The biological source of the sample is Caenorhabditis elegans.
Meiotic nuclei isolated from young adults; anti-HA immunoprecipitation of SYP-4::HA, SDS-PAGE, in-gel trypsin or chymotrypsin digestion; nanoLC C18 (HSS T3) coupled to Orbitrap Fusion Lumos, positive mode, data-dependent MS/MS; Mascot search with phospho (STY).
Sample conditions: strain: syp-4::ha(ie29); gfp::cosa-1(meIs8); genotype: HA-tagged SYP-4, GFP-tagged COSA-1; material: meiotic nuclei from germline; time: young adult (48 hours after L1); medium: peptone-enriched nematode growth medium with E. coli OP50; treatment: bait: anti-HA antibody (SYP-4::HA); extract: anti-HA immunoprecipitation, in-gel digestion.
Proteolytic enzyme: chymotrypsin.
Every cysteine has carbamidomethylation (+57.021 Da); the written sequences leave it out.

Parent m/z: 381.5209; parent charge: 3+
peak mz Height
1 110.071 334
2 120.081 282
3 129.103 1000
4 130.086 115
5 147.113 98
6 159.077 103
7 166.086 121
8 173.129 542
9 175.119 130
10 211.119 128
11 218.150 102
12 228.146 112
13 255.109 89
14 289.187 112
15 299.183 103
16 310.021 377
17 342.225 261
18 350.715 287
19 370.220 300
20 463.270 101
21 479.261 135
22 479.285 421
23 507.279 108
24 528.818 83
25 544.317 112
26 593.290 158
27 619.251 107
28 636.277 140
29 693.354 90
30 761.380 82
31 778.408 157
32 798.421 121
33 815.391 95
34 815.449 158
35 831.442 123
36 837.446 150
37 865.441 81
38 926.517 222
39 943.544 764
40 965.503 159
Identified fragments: 636.277 is y_5 | 228.146 is b_2 | 299.183 is b_3 | 370.220 is b_4 | 507.279 is b_5 | 778.408 is b_7 | 865.441 is b_8 | 619.251 is y_5-NH3 | 211.119 is b_2-NH3 | 761.380 is b_7-NH3 | 342.225 is a_4 | 479.285 is a_5 | 837.446 is a_8 | 110.071 is immonium H
Candidate: ARAAHDRSQM
Match confidence: 99%
Modifications: none
Chemical formula: C44H75N19O15S
Cleavages seen: 6 of 9
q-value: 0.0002
Protein match: Ribosome biogenesis protein NSA2 homolog (CELE_W09C5.1, G5EFH0)
Residues: 29-38
Taxon: Caenorhabditis elegans
Observed mass: 1141.541 Da
Specificity: one end was not made by the enzyme
Residues whose order the peaks leave open: A1-R2, D6-R7, Q9-M10